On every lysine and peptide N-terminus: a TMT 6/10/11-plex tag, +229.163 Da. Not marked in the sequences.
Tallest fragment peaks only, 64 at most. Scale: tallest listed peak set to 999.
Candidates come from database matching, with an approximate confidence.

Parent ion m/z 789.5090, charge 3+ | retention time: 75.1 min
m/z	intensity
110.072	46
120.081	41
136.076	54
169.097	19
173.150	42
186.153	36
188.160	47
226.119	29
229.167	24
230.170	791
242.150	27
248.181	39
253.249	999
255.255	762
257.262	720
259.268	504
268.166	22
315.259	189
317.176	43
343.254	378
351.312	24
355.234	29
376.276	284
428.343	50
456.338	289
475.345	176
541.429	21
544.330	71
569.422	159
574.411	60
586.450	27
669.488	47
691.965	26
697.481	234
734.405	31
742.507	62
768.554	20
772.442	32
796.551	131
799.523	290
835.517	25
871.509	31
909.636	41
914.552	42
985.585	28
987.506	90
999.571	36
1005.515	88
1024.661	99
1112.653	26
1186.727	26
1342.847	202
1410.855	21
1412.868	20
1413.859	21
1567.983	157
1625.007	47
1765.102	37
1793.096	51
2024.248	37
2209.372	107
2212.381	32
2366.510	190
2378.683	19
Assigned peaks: 226.119 = int(GPA); 230.170 = tag ion; 268.166 = int(PAV); 315.259 = a1; 343.254 = b1; 355.234 = int(ILQ); 376.276 = y1; 428.343 = a2; 456.338 = b2; 475.345 = y2; 541.429 = a3; 544.330 = int(DKA); 569.422 = b3; 574.411 = y3; 669.488 = a4; 697.481 = b4; 742.507 = y5; 768.554 = a5; 796.551 = b5; 799.523 = y6; 835.517 = y12²⁺; 909.636 = b6; 914.552 = y7; 985.585 = y8; 1024.661 = b7; 1342.847 = y9; 1567.983 = b10; 1625.007 = b11; 1765.102 = a13; 1793.096 = b13; 2024.248 = y15; 2366.510 = parent
Assignment: LILQVIDKADGPAVVK 0.99
Modifications: only the fixed ones
Chemical formula: C101[13C]12H195N22[15N]3O28
Mass error: +5.7 ppm
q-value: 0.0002
From protein: Bet v I/Major latex protein domain-containing protein (KIW84_044613, A0A9D5AQL9)
Protein positions: 133-148
Organism: Pisum sativum
Precursor neutral mass: 2365.505 Da
Order not shown by the fragments: P12-A13

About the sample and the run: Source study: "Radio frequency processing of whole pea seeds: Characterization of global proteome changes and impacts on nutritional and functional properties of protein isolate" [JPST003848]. Species sampled: Lathyrus oleraceus subsp. oleraceus. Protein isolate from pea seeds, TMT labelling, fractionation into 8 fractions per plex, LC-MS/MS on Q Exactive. Recorded for this sample: material: seed protein isolate. Protein cleavage by trypsin. Run on Q Exactive.